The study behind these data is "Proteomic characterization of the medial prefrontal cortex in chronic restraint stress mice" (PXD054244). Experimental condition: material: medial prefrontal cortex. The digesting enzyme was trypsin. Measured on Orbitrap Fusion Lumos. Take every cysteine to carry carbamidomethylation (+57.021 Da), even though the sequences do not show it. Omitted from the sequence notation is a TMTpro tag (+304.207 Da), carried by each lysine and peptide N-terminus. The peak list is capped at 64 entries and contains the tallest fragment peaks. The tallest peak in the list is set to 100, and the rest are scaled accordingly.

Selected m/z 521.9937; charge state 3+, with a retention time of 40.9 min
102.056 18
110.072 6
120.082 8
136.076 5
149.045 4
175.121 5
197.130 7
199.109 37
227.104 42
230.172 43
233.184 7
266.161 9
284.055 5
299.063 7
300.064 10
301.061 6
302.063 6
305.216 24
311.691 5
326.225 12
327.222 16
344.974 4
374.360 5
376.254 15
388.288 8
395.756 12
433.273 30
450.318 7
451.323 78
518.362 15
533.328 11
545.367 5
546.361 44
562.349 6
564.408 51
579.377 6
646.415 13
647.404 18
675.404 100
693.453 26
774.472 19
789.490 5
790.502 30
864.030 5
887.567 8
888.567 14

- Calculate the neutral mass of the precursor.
  Computed: 1562.959 Da. Method: (m/z − 1.00728) × 3.

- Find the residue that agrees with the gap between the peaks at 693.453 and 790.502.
  The residue matching the gap of 97.049 is proline (P), residue mass 97.053.

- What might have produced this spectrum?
  AGIEVPEIK
Chance of being right: 0.99
Competing matches: -

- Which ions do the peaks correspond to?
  {"102.056": "imm. E", "197.130": "internal VP", "199.109": "internal PE-28", "227.104": "internal PE", "305.216": "intact tag", "376.254": "b1", "395.756": "y4(2+)", "433.273": "b2", "451.323": "y1", "518.362": "a3", "546.361": "b3", "564.408": "y2", "675.404": "b4", "693.453": "y3", "774.472": "b5", "790.502": "y4"}